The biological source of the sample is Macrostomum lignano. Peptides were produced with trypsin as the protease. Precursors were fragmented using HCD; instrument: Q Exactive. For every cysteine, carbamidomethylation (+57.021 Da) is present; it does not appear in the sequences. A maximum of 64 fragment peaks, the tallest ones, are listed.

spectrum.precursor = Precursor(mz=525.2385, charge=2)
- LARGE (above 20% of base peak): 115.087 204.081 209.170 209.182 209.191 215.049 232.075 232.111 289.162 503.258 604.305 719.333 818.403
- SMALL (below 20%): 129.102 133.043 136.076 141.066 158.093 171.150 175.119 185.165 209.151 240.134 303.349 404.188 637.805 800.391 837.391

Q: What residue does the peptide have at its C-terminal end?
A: R, that is, arginine.

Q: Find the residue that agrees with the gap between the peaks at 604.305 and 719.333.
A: The gap amounts to 115.028; the matching residue is aspartate (D) at residue mass 115.027.

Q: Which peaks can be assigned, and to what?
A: [(175.12, "y1 +R"), (289.16, "y3 +GG"), (404.19, "y4 +D"), (503.26, "y5 +V"), (604.31, "y6 +T"), (719.33, "y7 +D"), (818.40, "y8 +V"), (232.08, "b2 +AC"), (158.09, "y1-NH3"), (800.39, "y8-H2O"), (204.08, "a2"), (133.04, "imm(C(cam))")]

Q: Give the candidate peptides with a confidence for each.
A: ACVDTVDGGR
Est. probability: 0.99

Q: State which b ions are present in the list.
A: b2.